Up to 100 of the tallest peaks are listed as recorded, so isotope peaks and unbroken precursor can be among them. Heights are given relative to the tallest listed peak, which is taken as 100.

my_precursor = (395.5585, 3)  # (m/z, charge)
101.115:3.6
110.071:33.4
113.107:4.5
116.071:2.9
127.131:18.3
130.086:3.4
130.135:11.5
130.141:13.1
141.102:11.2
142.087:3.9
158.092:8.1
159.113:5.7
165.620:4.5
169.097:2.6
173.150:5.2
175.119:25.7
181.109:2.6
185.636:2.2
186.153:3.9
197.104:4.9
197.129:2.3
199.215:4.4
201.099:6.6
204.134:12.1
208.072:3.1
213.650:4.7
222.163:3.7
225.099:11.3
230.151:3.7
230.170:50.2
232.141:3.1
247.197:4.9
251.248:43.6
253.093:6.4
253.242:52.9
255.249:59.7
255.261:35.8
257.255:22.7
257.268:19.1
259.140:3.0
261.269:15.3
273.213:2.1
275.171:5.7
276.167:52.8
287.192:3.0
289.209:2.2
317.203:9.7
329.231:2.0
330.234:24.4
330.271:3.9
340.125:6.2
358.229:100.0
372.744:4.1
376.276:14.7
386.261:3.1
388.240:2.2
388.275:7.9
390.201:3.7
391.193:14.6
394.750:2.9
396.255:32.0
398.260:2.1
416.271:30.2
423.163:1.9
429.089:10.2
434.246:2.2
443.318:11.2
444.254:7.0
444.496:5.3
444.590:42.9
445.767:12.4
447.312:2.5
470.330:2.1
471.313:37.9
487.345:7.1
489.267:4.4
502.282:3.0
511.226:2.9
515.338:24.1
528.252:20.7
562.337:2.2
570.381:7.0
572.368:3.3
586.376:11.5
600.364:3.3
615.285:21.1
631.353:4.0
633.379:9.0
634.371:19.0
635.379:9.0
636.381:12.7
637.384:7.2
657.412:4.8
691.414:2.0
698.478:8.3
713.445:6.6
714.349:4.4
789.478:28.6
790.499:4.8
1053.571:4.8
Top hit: (+229.16)-QIVSHDTR (prob. 99%)
PTMs: a TMT 6/10/11-plex tag on the N-terminus
Monoisotopic mass: 1183.6512 Da
Precursor mass error: +2.1 ppm
Protein's organism: Cyprinodon variegatus
Order not fixed by the main ion series: none
Labelled peaks:
m/z 358.229: b(1)
m/z 276.167: y(2)
m/z 230.170: whole tag
m/z 471.313: b(2)
m/z 110.071: imm. H
m/z 175.119: y(1)
m/z 330.234: a(1)
m/z 615.285: y(5)
m/z 528.252: y(4)
m/z 127.131: reporter
m/z 391.193: y(3)
m/z 130.141: reporter
m/z 130.135: reporter
m/z 443.318: a(2)
m/z 158.092: y(1)-NH3
m/z 570.381: b(3)
m/z 340.125: int(SHD)
m/z 657.412: b(4)
m/z 714.349: y(6)
m/z 259.140: y(2)-NH3
m/z 511.226: y(4)-NH3

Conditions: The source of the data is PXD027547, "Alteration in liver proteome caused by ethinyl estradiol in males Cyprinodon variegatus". Origin (species): Cyprinodon variegatus. Sample details: run type: fraction series; material: liver; sex: male; TMT mix: 5 ethinyl estradiol 100 ng/L pools and 5 solvent control (DMSO) pools; time: 7 days exposure. Digest: trypsin. Mass spectrometer used: LTQ Orbitrap Elite.